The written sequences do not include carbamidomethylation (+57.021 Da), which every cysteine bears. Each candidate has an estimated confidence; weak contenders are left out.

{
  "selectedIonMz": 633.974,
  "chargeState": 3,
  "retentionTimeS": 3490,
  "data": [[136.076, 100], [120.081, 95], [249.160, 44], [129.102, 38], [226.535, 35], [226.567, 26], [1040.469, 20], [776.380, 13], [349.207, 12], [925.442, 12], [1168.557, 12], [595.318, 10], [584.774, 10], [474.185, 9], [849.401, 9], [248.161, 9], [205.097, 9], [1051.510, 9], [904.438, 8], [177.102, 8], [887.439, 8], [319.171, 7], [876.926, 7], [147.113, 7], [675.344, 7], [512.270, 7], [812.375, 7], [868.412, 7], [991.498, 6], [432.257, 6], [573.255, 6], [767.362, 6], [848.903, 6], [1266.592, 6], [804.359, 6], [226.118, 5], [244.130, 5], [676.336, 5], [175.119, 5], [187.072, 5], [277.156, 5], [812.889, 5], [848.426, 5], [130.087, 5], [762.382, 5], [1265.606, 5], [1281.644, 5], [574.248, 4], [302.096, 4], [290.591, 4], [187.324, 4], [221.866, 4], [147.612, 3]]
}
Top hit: FGDGELLKDGTGDYISGR (confidence 0.99)
Modifications: none
Chemical formula: C82H126N22O30
Matched intensity: 50%
Bonds covered: 13 of 17
Annotated peaks: Imm-F = 120.081, Imm-Y = 136.076, y1+ = 175.119, a2+ = 177.102, GE internal = 187.072, b2+ = 205.097, KD internal = 244.130, DGE internal = 302.096, y3+ = 319.171, y4+ = 432.257, y11++ = 584.774, y5+ = 595.318, y14++ = 762.382, y7+ = 767.362, y8+ = 868.412, y17++ = 876.926, y9+ = 925.442, y10+ = 1040.469, y11+ = 1168.557, y12+ = 1281.644
Further peaks fit a co-eluting peptide: YIDDKDVFQTYYTTK (3+), giving y1+ = 147.113, y2+ = 248.161, b2+ = 277.156, y3+ = 349.207, y4+ = 512.270, y6+ = 776.380, b7+ = 849.401, y7+ = 904.438, y8+ = 1051.510, y10+ = 1265.606

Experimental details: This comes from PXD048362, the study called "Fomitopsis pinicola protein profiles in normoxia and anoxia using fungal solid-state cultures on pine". Organism(s): Fomitopsis pinicola. Shotgun proteomics compared the brown-rot fungus Fomitopsis pinicola grown in solid-state culture on pine wood under normoxia (air) and anoxia (nitrogen). The aim was to characterise the molecular changes, including wood-degrading enzymes, induced by each atmosphere. Digestion of the proteins employed trypsin. The instrument in this experiment was Orbitrap Exploris 480.